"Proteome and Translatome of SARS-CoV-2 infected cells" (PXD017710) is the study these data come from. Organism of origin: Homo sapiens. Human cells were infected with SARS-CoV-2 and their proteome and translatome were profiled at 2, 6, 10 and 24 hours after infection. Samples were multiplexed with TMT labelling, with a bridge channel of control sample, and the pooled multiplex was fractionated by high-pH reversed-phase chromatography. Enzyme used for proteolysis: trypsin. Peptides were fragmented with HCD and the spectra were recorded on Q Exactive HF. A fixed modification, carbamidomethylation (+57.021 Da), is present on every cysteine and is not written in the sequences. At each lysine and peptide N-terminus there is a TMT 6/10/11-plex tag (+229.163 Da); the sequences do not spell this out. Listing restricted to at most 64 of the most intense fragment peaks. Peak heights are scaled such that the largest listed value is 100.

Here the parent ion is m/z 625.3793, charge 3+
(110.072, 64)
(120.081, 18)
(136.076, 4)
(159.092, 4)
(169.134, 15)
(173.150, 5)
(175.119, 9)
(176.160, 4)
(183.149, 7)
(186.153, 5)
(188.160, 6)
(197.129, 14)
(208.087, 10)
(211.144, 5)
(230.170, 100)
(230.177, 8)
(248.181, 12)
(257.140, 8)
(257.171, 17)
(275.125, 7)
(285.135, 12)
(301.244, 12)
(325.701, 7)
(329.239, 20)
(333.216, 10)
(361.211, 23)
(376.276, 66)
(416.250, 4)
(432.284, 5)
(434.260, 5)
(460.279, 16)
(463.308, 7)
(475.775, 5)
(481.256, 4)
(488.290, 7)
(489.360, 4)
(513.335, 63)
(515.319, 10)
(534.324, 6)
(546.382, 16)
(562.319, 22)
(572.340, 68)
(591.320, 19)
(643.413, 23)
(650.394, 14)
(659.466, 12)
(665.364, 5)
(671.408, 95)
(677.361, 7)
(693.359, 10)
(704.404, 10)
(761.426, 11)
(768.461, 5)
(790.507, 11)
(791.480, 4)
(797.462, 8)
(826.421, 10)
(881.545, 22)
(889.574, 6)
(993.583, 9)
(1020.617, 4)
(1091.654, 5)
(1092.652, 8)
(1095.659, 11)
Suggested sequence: VWGVPIPVFHHK 99%
Modified residues: only the fixed ones
Calculated monoisotopic mass: 1873.1132 Da
Share of listed intensity explained: 68%
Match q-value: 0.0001
Precursor neutral mass: 1873.116 Da
Order not fixed by the main ion series: P7-V8
Peaks accounted for:
110.07 → imm(H)
120.08 → imm(F)
159.09 → imm(W)
169.13 → internal VP-CO
183.15 → internal PI-CO
197.13 → internal VP
211.14 → internal PI
230.17 → whole tag
257.14 → internal FH-CO
257.17 → y2(2+)
275.13 → internal HH
285.14 → internal FH
301.24 → a1
325.70 → y3(2+)
329.24 → b1
376.28 → y1
481.26 → internal PVFH
513.34 → y2
515.32 → b2
572.34 → b3
643.41 → a4
650.39 → y3
671.41 → b4
768.46 → b5
797.46 → y4
881.55 → b6
993.58 → y6